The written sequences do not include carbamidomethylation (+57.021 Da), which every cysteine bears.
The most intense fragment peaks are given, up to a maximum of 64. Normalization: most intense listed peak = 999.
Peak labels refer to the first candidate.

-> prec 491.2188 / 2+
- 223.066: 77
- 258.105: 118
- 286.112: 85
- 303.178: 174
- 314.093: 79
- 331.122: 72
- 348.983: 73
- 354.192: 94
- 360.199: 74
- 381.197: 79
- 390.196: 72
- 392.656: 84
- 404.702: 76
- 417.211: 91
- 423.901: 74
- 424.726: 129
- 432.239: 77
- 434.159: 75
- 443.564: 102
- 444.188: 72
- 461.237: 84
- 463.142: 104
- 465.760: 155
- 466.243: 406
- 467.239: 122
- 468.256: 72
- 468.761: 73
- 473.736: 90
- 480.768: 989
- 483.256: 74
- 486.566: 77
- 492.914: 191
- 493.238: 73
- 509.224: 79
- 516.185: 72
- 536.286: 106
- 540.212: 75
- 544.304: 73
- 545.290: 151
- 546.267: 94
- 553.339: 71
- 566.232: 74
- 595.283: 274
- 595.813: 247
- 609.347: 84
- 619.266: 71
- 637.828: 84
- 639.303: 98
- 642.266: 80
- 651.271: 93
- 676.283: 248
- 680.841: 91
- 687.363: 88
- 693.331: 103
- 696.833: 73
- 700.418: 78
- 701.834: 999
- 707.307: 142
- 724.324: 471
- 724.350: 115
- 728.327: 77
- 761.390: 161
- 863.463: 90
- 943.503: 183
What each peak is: 303.178 y2 | 466.243 y3 | 595.283 y4 | 724.324 y5 | 258.105 b2 | 516.185 b4 | 707.307 y5-17
Best hit: EQEEYQR
Reliability: fairly high, 90%
Modified residues: none
Precursor error: +3.2 ppm
Intensity explained: 18%

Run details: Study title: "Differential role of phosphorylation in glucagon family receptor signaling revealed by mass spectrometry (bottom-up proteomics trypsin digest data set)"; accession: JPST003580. Sample source (organism): Homo sapiens. Sample conditions: strain: FreeStyle 293-F; material: cells; treatment: vehicle (DMSO); time: 10 min. Cleaved with trypsin.